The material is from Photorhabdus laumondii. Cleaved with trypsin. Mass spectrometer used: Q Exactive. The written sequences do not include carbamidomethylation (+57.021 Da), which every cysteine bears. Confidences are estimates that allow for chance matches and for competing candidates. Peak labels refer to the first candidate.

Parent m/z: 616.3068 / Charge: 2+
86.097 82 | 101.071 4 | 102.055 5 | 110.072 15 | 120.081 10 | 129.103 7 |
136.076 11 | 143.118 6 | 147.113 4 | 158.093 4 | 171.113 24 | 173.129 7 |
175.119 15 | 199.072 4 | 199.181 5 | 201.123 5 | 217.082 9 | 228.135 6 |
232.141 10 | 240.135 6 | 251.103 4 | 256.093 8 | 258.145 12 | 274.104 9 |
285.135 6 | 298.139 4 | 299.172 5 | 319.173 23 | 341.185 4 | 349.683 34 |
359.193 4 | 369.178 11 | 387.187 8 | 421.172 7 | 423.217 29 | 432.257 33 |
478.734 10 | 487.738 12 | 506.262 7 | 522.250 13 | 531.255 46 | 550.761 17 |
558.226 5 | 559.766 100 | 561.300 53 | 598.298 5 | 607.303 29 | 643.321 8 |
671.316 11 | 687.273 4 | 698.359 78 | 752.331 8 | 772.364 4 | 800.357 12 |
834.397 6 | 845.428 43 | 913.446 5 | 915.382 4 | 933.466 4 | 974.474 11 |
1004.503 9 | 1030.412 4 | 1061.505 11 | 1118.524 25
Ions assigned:
| m/z | ion |
|---|---|
| 175.119 | y1 |
| 232.141 | y2 |
| 319.173 | y3 |
| 432.257 | y4 |
| 561.300 | y5 |
| 698.359 | y6 |
| 349.683 | y6 2+ |
| 845.428 | y7 |
| 423.217 | y7 2+ |
| 974.474 | y8 |
| 487.738 | y8 2+ |
| 1061.505 | y9 |
| 531.255 | y9 2+ |
| 1118.524 | y10 |
| 559.766 | y10 2+ |
| 171.113 | b2 |
| 258.145 | b3 |
| 387.187 | b4 |
| 671.316 | b6 |
| 800.357 | b7 |
| 913.446 | b8 |
| 158.093 | y1-NH3 |
| 478.734 | y8-H2O 2+ |
| 522.250 | y9-H2O 2+ |
| 550.761 | y10-H2O 2+ |
| 240.135 | b3-H2O |
| 369.178 | b4-H2O |
| 143.118 | a2 |
| 359.193 | a4 |
| 643.321 | a6 |
| 772.364 | a7 |
| 607.303 | precursor-H2O 2+ |
| 173.129 | internal LS-CO |
| 199.072 | internal SE-H2O |
| 201.123 | internal LS |
| 217.082 | internal SE |
| 256.093 | internal GSE-H2O |
| 274.104 | internal GSE |
| 285.135 | internal FH |
| 421.172 | internal GSEF |
| 86.097 | immonium L/I |
| 102.055 | immonium E |
| 110.072 | immonium H |
| 120.081 | immonium F |
Proposed peptide: IGSEFHELSGR
Confidence: near certain
PTMs: none | Chemical formula: C53H82N16O18 | Calculated monoisotopic mass: 1230.5993 Da | Mass error: -0.2 ppm | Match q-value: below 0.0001 | Protein match: Diacylglycerol kinase (GPY51_18305, A0A6L9JN71) | Residues: 83-93 | Precursor neutral mass: 1230.599 Da